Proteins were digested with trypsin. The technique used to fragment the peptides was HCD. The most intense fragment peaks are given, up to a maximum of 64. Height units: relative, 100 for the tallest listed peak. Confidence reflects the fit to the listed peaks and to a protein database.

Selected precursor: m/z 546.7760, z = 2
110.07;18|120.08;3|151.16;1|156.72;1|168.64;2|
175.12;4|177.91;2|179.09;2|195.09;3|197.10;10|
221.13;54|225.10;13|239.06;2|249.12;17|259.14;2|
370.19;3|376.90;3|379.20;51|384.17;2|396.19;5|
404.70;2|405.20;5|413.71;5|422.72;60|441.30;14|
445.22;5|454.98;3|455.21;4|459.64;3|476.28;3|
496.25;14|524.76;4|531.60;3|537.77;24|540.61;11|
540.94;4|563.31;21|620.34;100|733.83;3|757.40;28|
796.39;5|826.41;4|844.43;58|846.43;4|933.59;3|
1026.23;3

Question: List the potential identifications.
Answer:
- TFSHGSSLTR	99%

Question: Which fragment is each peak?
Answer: 110.07 immonium H, 120.08 immonium F, 175.12 y1, 195.09 int HG, 197.10 int SH-CO, 221.13 a2, 225.10 int SH, 249.12 b2, 259.14 y2-NH3, 370.19 y7-H2O++, 379.20 y7++, 413.71 y8-H2O++, 422.72 y8++, 455.21 b4-H2O, 476.28 y4, 496.25 y9++, 537.77 parent-H2O++, 563.31 y5, 620.34 y6, 757.40 y7, 826.41 y8-H2O, 844.43 y8

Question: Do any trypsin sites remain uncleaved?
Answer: Count: 0.

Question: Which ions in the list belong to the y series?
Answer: y1, y4, y5, y6, y7, y8 and y9.

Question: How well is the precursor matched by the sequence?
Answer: Error in ppm: +1.3 (calculated m/z 546.7753).